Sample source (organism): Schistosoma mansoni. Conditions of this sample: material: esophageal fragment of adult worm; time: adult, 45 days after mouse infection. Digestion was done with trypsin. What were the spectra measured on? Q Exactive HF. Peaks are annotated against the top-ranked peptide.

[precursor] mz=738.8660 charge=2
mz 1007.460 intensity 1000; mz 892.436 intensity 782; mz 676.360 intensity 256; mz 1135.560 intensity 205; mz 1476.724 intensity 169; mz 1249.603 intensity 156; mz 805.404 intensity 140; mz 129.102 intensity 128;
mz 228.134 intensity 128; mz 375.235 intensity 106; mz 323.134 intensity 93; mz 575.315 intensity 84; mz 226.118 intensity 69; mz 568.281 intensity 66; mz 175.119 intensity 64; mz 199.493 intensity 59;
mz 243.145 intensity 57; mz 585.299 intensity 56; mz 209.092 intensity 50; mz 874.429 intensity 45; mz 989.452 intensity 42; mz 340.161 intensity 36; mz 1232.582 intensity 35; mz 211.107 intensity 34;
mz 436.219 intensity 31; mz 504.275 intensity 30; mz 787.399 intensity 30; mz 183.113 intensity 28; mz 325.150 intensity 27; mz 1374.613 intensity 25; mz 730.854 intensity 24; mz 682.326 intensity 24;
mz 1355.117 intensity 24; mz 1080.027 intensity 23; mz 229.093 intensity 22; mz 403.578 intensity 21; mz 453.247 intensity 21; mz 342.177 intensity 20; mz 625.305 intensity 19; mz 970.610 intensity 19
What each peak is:
- y1, 175.119
- b2-NH3, 211.107
- b2, 228.134
- internal NN, 229.093
- internal NK, 243.145
- b3-NH3, 325.150
- b3, 342.177
- y3, 375.235
- b4-NH3, 453.247
- y4, 504.275
- y10²⁺, 568.281
- y5, 575.315
- b5, 585.299
- y11²⁺, 625.305
- y6, 676.360
- y12²⁺, 682.326
- y7-H2O, 787.399
- y7, 805.404
- y8-H2O, 874.429
- y8, 892.436
- y9-H2O, 989.452
- y9, 1007.460
- y10, 1135.560
- y11-NH3, 1232.582
- y11, 1249.603
- precursor, 1476.724
Candidates: {"LNNKDSETAESIR": "near certain"}
PTMs: none
Molecular formula: C59H101N19O25
Matched intensity: 85%
Order taken from the database: S11-I12